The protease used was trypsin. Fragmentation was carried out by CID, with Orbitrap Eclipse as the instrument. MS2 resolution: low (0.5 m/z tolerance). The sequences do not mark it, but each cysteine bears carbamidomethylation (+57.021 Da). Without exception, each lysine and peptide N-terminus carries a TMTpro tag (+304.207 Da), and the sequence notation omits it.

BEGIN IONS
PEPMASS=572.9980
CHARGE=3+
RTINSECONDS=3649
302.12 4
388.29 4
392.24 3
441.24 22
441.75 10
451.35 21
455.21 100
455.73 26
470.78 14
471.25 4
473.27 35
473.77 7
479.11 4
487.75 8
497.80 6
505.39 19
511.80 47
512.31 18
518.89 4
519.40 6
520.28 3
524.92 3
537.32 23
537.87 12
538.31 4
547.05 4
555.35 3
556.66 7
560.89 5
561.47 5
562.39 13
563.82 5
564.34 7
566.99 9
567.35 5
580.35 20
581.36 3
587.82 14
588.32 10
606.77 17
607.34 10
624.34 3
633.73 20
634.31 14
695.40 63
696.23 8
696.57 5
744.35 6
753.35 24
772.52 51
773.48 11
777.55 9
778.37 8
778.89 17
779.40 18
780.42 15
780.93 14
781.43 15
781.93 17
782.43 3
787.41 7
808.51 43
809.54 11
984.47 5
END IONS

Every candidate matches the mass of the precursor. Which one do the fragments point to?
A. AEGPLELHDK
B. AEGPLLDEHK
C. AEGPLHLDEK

The answer is C. Matching the b and y ions to the spectrum gives 7 for A, 8 for B and 12 for C.

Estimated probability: 0.99
What each peak is:
mz,ion
451.35,y1
455.21,b6++
473.27,y5++
505.39,b2
511.80,b7++
562.39,b3
566.99,precursor-H2O+++
580.35,y2
581.36,y2 isotope
606.77,y8++
633.73,b9++
695.40,y3
696.23,y3 isotope
772.52,b5
773.48,b5 isotope
808.51,y4
809.54,y4 isotope